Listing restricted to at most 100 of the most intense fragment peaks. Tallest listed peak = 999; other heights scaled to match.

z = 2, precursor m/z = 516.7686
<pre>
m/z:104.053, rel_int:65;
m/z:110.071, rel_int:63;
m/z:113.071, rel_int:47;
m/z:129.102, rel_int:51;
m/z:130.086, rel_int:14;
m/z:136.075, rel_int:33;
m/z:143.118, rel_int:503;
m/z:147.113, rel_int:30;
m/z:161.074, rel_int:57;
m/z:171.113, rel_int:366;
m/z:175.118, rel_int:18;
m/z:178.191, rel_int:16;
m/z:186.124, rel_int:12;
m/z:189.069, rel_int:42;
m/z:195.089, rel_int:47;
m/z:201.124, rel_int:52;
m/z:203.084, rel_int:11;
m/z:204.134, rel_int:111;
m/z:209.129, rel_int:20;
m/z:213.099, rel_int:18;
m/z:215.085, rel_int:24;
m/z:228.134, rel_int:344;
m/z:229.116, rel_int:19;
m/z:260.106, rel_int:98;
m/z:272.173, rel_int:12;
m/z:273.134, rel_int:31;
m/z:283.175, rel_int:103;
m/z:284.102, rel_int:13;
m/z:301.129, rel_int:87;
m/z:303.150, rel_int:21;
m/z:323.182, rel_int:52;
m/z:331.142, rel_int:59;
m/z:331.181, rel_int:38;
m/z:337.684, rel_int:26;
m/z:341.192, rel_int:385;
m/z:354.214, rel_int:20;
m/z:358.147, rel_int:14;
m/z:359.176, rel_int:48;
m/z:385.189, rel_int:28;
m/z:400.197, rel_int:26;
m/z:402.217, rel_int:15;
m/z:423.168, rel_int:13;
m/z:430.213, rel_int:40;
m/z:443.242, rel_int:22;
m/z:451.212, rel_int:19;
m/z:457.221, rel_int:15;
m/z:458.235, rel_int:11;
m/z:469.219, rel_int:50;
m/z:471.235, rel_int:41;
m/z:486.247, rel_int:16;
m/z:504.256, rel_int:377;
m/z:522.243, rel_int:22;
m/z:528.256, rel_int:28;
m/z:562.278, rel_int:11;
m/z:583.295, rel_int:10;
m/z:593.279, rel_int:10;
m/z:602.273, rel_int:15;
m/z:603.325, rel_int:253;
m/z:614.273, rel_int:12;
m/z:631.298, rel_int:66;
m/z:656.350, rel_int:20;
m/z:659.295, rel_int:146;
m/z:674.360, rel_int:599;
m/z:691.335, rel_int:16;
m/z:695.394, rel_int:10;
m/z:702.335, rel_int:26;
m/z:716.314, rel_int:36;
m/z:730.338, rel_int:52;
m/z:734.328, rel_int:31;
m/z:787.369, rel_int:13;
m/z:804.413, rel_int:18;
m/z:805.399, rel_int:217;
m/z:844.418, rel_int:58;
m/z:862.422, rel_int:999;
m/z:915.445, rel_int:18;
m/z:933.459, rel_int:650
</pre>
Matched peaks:
147.11	y1+ +K
204.13	y2+ +G
341.19	y3+ +H
504.26	y4+ +Y
603.33	y5+ +V
674.36	y6+ +A
337.68	y6++
805.40	y7+ +M
862.42	y8+ +G
933.46	y9+ +A
171.11	b2+ +VA
228.13	b3+ +G
359.18	b4+ +M
430.21	b5+ +A
129.10	y1-H2O+
130.09	y1-NH3+
186.12	y2-H2O+
323.18	y3-H2O+
486.25	y4-H2O+
143.12	a2+
331.18	a4+
402.22	a5+
161.07	GM-CO internal
189.07	GM internal
195.09	HG internal
203.08	MA internal
260.11	AGM internal
273.13	YH-CO internal
301.13	YH internal
331.14	AGMA internal
400.20	VYH internal
457.22	VYHG internal
471.24	AVYH internal
104.05	M immonium
110.07	H immonium
136.08	Y immonium
Best hit: VAGMAVYHGK (firm, 99%)
Monoisotopic mass: 1031.5222 Da | Cleavages seen: 9 of 9 | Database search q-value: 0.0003 | Observed mass: 1031.523 Da | Residues the ladder does not order: none

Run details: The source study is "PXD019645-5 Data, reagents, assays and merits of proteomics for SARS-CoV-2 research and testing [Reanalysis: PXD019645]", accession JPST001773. Protein cleavage by trypsin. The peptides were measured on Orbitrap Fusion Lumos.